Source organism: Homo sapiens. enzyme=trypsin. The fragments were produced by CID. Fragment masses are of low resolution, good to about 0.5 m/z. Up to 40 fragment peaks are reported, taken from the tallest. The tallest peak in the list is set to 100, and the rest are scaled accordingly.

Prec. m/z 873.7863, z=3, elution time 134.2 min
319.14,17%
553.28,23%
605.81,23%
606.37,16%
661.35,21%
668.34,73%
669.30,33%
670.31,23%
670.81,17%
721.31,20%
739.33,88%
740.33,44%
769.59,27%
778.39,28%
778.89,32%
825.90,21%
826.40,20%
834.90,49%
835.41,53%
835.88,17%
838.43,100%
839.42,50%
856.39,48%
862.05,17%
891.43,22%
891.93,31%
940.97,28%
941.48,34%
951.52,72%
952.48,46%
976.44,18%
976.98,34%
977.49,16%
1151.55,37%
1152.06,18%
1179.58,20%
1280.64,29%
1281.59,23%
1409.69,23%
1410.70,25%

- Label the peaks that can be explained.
    319.14 y3+
  553.28 y5+
  668.34 y6+
  739.33 y7+
  838.43 y8+
  951.52 y9+
  1179.58 y11+
  1280.64 y12+
  1409.69 y13+
  605.81 b8++
  670.81 b9++
  778.89 b11++
  834.90 b12++
  891.93 b13++
  941.48 b14++
  976.98 b15++
  1151.55 b18++
  769.59 b11-H2O++
  825.90 b12-H2O++
  661.35 b6-H2O+ or b9-H2O++
  721.31 y7-H2O+ or b10++
  1152.06 y18-NH3++ or y18-H2O++
  669.30 y6+ isotope
  740.33 y7+ isotope
  839.42 y8+ isotope
  952.48 y9+ isotope
  1281.59 y12+ isotope

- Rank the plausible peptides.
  {"DIADTYK(+304.21)VETDIIVADFSSGR": "99%"}